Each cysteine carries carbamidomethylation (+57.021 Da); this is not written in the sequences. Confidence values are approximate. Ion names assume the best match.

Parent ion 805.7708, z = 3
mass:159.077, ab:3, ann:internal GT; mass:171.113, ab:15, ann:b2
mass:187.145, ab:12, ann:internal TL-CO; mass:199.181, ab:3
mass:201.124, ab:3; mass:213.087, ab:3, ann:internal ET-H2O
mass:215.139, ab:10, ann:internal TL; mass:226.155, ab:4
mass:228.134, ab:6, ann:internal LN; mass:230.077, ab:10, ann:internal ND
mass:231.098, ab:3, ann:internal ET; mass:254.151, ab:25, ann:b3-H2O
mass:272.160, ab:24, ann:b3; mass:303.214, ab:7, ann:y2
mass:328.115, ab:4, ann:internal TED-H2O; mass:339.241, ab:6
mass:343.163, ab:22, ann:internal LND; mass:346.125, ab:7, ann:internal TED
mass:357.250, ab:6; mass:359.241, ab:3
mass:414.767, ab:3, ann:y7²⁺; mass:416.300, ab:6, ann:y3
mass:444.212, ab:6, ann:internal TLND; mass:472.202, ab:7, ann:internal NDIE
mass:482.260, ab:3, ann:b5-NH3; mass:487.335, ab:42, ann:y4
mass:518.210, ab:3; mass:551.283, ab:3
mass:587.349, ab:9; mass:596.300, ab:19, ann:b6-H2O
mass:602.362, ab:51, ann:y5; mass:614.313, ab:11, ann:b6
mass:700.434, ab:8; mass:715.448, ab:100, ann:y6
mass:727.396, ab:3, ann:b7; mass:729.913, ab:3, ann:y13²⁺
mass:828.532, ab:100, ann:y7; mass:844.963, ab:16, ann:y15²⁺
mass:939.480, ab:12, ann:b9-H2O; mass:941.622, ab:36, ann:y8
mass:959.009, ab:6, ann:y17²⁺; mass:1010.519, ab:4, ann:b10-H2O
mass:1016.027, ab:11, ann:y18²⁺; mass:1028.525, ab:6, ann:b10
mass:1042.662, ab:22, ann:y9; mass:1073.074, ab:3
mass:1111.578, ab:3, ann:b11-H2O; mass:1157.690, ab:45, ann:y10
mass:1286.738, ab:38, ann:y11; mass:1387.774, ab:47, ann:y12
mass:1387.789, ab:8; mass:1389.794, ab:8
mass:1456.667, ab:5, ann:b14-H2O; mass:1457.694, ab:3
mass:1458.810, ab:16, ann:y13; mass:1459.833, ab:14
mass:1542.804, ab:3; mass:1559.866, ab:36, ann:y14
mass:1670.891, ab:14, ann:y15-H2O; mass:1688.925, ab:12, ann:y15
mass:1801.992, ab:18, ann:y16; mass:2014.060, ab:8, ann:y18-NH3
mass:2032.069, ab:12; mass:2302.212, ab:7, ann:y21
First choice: IGTLNDIETATEDTLIIDALRK [99%]
Modifications: none
Theoretical neutral mass: 2414.2904 Da
Intensity explained: 90%
Backbone bonds with an ion: 20 of 21
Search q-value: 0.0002
Source protein: Uncharacterized protein LOC113496173 isoform X1 (LOC113496173, A0A7E5VRZ5)
Taxon: Trichoplusia ni
Stretches of unproven order: R21-K22

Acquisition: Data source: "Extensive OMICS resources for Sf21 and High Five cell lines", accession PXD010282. The study's record names Spodoptera frugiperda and Trichoplusia ni. Recorded for this sample: strain: High Five; material: cells; extract: tryptic peptides, high pH reversed-phase prefractionated; method: MaxQuant Andromeda peak list, HCD FTMS. Proteolysis was carried out with trypsin. The software merged each recognised isotope cluster into one peak at charge 1.